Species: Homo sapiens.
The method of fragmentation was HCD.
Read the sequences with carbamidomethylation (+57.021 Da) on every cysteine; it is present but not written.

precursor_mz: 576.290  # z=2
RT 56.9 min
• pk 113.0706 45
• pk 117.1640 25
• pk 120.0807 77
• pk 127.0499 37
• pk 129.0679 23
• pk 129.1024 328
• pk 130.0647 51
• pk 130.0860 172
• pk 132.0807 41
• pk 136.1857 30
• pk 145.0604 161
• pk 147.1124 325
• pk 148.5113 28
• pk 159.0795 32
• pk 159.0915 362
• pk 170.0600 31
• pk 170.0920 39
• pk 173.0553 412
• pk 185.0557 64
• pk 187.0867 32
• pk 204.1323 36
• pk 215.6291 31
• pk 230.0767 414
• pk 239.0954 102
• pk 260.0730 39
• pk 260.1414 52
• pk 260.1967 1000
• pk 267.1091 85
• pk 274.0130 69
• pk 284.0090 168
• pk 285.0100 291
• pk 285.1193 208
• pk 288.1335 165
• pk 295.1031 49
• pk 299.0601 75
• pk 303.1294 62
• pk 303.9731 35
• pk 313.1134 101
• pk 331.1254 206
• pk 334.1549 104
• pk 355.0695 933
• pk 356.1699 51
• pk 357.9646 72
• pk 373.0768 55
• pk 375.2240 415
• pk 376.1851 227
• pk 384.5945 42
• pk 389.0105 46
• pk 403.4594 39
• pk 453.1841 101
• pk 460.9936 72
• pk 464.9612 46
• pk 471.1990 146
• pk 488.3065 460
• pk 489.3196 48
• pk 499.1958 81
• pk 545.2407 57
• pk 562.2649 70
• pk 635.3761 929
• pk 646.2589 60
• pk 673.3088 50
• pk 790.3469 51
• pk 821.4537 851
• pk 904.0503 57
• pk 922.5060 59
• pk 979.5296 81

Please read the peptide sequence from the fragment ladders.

Taking the precursor at m/z 576.290 with its charge of 2+, we get a neutral mass of 1150.565 Da.

Starting from water plus a proton (19.018), the y series reads from the C-terminus:
y1 147.1124: +128.0946 = K
y2 260.1967: +113.0843 = L/I
y3 375.2240: +115.0273 = D
y4 488.3065: +113.0825 = L/I
y5 635.3761: +147.0696 = F
y6 821.4537: +186.0776 = W
y7 922.5060: +101.0523 = T
y8 979.5296: +57.0236 = G
Subtract the last y ion from the whole peptide (MH+): 172.04 = possibly D + G (order not shown)

The b series goes from the N-terminus, and its starting value is a proton (1.007):
b2 173.0553: +172.0480 = possibly D + G (order not shown)
b3 230.0767: +57.0214 = G
b4 331.1254: +101.0487 = T

That gives [gap 172.0480]GTWFLDLK; these steps do not settle the rest. L = Leu or Ile.

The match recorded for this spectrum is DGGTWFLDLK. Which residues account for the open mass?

172.0480 Da is DG, whose residues add up to 172.048.
Total: 1150.566 Da calculated, 1150.565 Da from the precursor.

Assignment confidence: 0.99
Annotation: y2 at 260.1967; y5 at 635.3761; y6 at 821.4537; y4 at 488.3065; y3 at 375.2240; b3 at 230.0767; b2 at 173.0553; immonium W at 159.0915; y1-18 at 129.1024; y1 at 147.1124; internal FLD at 376.1851; b4 at 331.1254; y1-17 at 130.0860; internal TW at 288.1335; a2 at 145.0604; internal WF at 334.1549; b4-18 at 313.1134; y8 at 979.5296; b5-18 at 499.1958; immonium F at 120.0807; internal WFLD at 562.2649; a4 at 303.1294; b6-18 at 646.2589; y7 at 922.5060; internal TW-28 at 260.1414